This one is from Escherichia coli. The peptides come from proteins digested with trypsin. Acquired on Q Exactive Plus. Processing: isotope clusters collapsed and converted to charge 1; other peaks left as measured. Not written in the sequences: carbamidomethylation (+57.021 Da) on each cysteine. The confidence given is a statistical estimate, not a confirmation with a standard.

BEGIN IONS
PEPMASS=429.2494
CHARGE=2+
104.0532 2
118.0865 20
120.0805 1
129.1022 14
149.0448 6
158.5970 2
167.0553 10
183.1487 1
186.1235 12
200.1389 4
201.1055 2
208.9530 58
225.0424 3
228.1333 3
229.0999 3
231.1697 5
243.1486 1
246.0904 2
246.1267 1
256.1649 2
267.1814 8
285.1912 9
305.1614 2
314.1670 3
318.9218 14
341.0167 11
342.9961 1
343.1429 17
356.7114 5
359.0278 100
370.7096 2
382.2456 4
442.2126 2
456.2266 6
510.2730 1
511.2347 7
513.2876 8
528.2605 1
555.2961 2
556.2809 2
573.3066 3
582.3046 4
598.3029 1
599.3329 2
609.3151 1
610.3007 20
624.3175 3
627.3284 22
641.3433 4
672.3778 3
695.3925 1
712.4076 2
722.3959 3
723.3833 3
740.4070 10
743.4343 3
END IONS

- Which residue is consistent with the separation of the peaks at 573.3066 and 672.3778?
  The spacing of 99.0712 matches valine (V), whose residue mass is 99.0684.

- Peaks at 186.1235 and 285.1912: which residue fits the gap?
  A residue mass of 99.0684, that of valine (V), matches the observed gap of 99.0677.

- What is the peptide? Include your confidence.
  1. GKVPMNIV: 99%

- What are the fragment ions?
  y1 = 118.0865, y2 = 231.1697, y5 = 573.3066, y6 = 672.3778, b2 = 186.1235, b3 = 285.1912, b4 = 382.2456, b5 = 513.2876, b6 = 627.3284, b6++ = 314.1670, b7 = 740.4070, b7++ = 370.7096, y5-NH3 = 556.2809, b3-H2O = 267.1814, b6-H2O = 609.3151, b6-NH3 = 610.3007, b6-H2O++ = 305.1614, b7-H2O = 722.3959, b7-NH3 = 723.3833, a6 = 599.3329, internal-PMN = 343.1429, internal-VPMN = 442.2126, internal-PMNI = 456.2266, imm. M = 104.0532

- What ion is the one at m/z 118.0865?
  The ion observed at m/z 118.0865 is y1. It represents the last residue (V), charge 1+.

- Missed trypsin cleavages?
  n = 1; after K2.

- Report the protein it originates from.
  Trigger factor (tig, P0A851), residues 47 to 54.

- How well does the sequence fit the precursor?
  The expected m/z is 429.2493, making the error +0.2 ppm.